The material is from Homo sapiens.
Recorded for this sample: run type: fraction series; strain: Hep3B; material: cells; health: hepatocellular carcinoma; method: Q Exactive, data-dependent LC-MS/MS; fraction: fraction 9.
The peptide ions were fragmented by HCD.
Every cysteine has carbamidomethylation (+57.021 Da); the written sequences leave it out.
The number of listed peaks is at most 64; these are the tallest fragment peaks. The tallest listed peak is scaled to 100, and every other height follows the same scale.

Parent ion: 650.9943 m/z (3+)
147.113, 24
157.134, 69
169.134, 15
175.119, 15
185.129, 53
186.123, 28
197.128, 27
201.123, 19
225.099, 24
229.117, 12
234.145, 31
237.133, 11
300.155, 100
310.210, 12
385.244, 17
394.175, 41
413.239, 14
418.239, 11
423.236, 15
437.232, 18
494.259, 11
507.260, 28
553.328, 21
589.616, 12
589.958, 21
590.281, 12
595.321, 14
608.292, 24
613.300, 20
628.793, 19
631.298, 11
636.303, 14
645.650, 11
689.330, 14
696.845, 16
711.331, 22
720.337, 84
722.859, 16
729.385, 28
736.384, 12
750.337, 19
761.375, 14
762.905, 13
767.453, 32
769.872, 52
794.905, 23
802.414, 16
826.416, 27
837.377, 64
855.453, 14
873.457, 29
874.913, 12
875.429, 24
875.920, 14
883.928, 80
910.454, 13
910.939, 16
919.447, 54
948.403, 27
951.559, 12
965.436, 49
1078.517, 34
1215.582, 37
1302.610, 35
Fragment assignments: 147.113 (y1 +K), 234.145 (y2 +S), 394.175 (y3 +C), 507.260 (y4 +L), 636.303 (y5 +E), 750.337 (y6 +N), 837.377 (y7 +S), 965.436 (y8 +Q), 1078.517 (y9 +I), 1215.582 (y10 +H), 608.292 (y10^2), 1302.610 (y11 +S), 720.337 (y12^2 +H), 769.872 (y13^2 +V), 826.416 (y14^2 +L), 883.928 (y15^2 +D), 919.447 (y16^2 +A), 613.300 (y16^3), 185.129 (b2 +LA), 300.155 (b3 +D), 413.239 (b4 +L), 873.457 (b8), 437.232 (b8^2), 722.859 (b13^2), 948.403 (y8-NH3), 711.331 (y12-H2O^2), 910.939 (y16-NH3^2), 855.453 (b8-H2O), 157.134 (a2), 385.244 (a4), 201.123 (internal DL-CO), 225.099 (internal HS), 229.117 (internal DL), 237.133 (internal VH)
Putative peptide: LADLVHSHIQSNELCSK
Reliability: very strong
PTMs: only the fixed ones
Calculated monoisotopic mass: 1949.9629 Da
Error: -0.9 ppm
Explained intensity: 70%
Cleavages seen: 16 of 16
Source protein: Ferrochelatase, mitochondrial (FECH, P22830)
Protein positions: 381-397
Order not shown by the fragments: none